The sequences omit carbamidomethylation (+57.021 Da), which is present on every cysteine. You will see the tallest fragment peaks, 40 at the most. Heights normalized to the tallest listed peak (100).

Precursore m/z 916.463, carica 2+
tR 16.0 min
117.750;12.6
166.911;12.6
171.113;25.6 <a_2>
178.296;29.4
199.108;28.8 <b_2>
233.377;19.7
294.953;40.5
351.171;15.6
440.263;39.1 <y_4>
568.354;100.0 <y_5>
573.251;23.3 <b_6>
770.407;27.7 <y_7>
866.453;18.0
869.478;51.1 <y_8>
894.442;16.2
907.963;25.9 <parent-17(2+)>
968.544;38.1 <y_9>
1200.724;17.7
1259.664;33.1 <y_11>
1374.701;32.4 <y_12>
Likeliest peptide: TPTSADYQVVSDKPAPR (confidence 0.99)
Modifications: none
Calculated mass: 1830.9112 Da
Matched intensity: 70%
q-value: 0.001

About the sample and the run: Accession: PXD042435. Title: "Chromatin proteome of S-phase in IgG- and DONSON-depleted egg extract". This sample is of Xenopus laevis origin. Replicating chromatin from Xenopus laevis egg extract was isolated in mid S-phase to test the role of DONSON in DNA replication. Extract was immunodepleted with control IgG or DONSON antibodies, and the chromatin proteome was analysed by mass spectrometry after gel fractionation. Proteins were digested with trypsin. The instrument used was Orbitrap Fusion Lumos.